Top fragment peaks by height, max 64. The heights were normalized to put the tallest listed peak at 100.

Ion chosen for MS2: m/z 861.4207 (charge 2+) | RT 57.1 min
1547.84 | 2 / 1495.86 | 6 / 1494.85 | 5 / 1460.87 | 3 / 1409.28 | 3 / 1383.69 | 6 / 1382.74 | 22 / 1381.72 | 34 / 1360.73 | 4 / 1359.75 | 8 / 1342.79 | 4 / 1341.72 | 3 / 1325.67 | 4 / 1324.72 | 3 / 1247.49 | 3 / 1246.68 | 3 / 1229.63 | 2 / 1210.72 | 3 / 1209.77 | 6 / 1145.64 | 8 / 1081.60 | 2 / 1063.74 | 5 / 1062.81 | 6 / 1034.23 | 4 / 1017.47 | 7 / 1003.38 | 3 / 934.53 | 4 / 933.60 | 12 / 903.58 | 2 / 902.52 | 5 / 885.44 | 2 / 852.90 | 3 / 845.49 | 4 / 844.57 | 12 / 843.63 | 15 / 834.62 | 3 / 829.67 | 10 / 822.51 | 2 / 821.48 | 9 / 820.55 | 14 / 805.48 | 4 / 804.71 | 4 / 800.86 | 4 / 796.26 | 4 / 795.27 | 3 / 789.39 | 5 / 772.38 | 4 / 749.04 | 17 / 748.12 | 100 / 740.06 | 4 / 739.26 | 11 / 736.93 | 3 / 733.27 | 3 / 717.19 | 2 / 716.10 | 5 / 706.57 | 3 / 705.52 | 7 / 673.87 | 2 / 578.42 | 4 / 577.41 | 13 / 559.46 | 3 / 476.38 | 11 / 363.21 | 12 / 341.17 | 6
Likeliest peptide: NIIGDM(ox)ELDQTLTSR (99%)
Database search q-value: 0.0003
Taxon: Butyrivibrio fibrisolvens
Assigned peaks:
y13 2+: 748.12
y12: 1381.72
y12 iso1: 1382.74
y7: 820.55
y5: 577.41
y3: 363.21
y8: 933.60
y4: 476.38
y7 iso1: 821.48
b10: 1145.64
b12: 1359.75
y6: 705.52
b9: 1017.47
y10: 1209.77
b3: 341.17
y13: 1494.85
b8: 902.52
b7: 789.39
y5 iso1: 578.42
y8 iso1: 934.53
b12 iso1: 1360.73
b12-NH3: 1342.79
b7-NH3: 772.38
y10 iso1: 1210.72
y11: 1324.72
y6 iso1: 706.57
b13: 1460.87
y5-H2O: 559.46
b12-H2O: 1341.72
b11: 1246.68
b11 iso1: 1247.49
b11-NH3: 1229.63
b8 iso1: 903.58
b8-NH3: 885.44
b14: 1547.84

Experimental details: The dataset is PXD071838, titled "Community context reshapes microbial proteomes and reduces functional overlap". Peptides were produced with trypsin as the protease. Peptides were fragmented with CID. MS2 resolution: low (0.5 m/z tolerance).